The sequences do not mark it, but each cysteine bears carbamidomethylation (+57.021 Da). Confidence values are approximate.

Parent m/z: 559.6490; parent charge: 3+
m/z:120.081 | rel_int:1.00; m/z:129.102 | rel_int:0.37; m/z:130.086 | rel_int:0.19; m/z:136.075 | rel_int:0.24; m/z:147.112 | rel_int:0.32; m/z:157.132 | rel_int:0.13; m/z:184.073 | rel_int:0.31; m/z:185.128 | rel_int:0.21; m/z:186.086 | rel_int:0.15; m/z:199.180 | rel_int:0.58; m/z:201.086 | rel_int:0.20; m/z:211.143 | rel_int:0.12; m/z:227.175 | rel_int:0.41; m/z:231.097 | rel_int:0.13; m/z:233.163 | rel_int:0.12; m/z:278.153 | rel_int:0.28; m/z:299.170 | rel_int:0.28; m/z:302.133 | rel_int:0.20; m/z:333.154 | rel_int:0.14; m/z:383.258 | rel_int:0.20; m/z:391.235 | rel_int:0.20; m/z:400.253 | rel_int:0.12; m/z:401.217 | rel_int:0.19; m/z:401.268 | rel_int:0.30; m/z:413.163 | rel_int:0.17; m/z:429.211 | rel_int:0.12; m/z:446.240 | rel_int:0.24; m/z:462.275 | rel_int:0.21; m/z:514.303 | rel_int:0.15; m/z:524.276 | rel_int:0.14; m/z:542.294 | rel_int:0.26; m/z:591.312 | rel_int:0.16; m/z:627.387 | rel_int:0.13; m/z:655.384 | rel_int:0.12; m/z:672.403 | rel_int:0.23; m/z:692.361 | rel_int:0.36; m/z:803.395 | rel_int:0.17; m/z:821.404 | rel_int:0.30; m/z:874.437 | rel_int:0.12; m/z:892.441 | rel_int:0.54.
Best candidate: ILLANFLAQ(deam)TEALMK
Certainty: very strong
Could also be: none in contention
Molecular formula: C77H129N17O22S; Precursor mass error: +2.0 ppm; Cleavages seen: 10 of 14; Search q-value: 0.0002; Measured neutral mass: 1675.925 Da
Peak identities:
  120.081 immonium F
  199.180 a(2)
  892.441 y(8)
  227.175 b(2)
  129.102 y(1)-H2O
  692.361 y(6)
  147.112 y(1)
  821.404 y(7)
  278.153 y(2)
  299.170 int. LAN
  446.240 int. LANF
  672.403 b(6)
  185.128 int. LA
  462.275 y(4)
  391.235 y(3)
  201.086 int. AQ(deam)
  302.133 int. AQ(deam)T
  130.086 y(1)-NH3
  803.395 y(7)-H2O
  591.312 y(5)
  186.086 int. AN
  333.154 int. ANF
  157.132 int. LA-CO
  231.097 int. Q(deam)T
  874.437 y(8)-H2O
  655.384 b(6)-NH3

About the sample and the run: Derived from Mus musculus. The sample: genotype: wild type. Proteolytic enzyme: trypsin. Recorded with HCD fragmentation (instrument: Q Exactive Plus).